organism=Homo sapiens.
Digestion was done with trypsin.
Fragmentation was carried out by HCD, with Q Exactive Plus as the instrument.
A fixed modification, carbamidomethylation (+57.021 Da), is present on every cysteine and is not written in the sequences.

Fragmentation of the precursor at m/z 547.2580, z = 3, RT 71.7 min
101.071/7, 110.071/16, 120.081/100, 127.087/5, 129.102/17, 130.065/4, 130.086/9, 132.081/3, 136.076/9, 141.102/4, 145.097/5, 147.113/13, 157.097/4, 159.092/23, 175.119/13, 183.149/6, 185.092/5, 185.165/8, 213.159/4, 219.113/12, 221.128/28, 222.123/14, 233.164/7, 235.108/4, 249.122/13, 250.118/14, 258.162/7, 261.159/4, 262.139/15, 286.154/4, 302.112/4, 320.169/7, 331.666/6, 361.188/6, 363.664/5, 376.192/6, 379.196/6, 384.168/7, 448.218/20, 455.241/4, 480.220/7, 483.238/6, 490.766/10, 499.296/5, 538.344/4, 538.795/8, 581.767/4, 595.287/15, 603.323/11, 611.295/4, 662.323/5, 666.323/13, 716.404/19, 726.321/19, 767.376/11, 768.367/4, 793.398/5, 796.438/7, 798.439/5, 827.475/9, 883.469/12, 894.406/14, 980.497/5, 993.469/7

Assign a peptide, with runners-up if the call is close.
1) M[Oxidation]VHVQDFTAFWDK, 0.99

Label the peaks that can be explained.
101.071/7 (Imm-Q), 110.071/16 (Imm-H), 120.081/100 (Imm-F), 127.087/5 (none), 129.102/17 (y1-18), 130.065/4 (none), 130.086/9 (y1-17), 132.081/3 (none), 136.076/9 (none), 141.102/4 (none), 145.097/5 (none), 147.113/13 (y1), 157.097/4 (none), 159.092/23 (Imm-W), 175.119/13 (none), 183.149/6 (none), 185.092/5 (none), 185.165/8 (none), 213.159/4 (none), 219.113/12 (a2), 221.128/28 (internal FT-28), 222.123/14 (none), 233.164/7 (none), 235.108/4 (none), 249.122/13 (internal FT), 250.118/14 (none), 258.162/7 (none), 261.159/4 (none), 262.139/15 (y2), 286.154/4 (none), 302.112/4 (internal WD), 320.169/7 (b3-64), 331.666/6 (none), 361.188/6 (none), 363.664/5 (b6(2+)), 376.192/6 (none), 379.196/6 (none), 384.168/7 (b3), 448.218/20 (y3), 455.241/4 (a4), 480.220/7 (internal HVQD), 483.238/6 (b4), 490.766/10 (none), 499.296/5 (none), 538.344/4 (none), 538.795/8 (none), 581.767/4 (none), 595.287/15 (y4), 603.323/11 (none), 611.295/4 (b5), 662.323/5 (b6-64), 666.323/13 (y5), 716.404/19 (none), 726.321/19 (b6), 767.376/11 (y6), 768.367/4 (none), 793.398/5 (none), 796.438/7 (none), 798.439/5 (none), 827.475/9 (none), 883.469/12 (none), 894.406/14 (none), 980.497/5 (none), 993.469/7 (none)

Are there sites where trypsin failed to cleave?
None.